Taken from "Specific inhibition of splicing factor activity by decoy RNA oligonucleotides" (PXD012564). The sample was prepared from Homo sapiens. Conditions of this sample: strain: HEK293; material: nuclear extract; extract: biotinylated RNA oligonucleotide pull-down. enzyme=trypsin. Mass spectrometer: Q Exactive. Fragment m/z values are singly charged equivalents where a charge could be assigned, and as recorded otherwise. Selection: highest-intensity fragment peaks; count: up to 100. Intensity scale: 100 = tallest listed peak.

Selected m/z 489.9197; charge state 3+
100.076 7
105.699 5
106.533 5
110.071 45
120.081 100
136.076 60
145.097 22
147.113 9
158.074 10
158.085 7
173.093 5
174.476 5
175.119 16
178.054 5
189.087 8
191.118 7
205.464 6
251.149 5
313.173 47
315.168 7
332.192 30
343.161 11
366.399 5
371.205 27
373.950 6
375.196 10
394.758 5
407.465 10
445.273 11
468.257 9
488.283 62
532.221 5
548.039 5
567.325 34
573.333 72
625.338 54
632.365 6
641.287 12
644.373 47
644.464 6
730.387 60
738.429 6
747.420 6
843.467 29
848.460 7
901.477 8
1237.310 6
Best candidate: ATSTATSGFAGAIGQK
Assignment confidence: very strong, 99%
Precursor error: +0.5 ppm | Bond coverage: 8 of 15 | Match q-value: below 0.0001 | Protein: Peroxisomal multifunctional enzyme type 2 (HSD17B4, P51659) | Position in protein: 316-331 | Measured neutral mass: 1466.737 Da | Order not shown by the fragments: A1-T2, S3-T6, G8-F9, G11-A12, G14-Q15
Peak assignments:
120.081  immonium F
145.097  a2
147.113  y1
158.085  y3-NH3++
173.093  b2
315.168  y3-NH3
332.192  y3
343.161  b4-H2O
445.273  y4
468.257  y10++
573.333  y6
644.373  y7
848.460  y9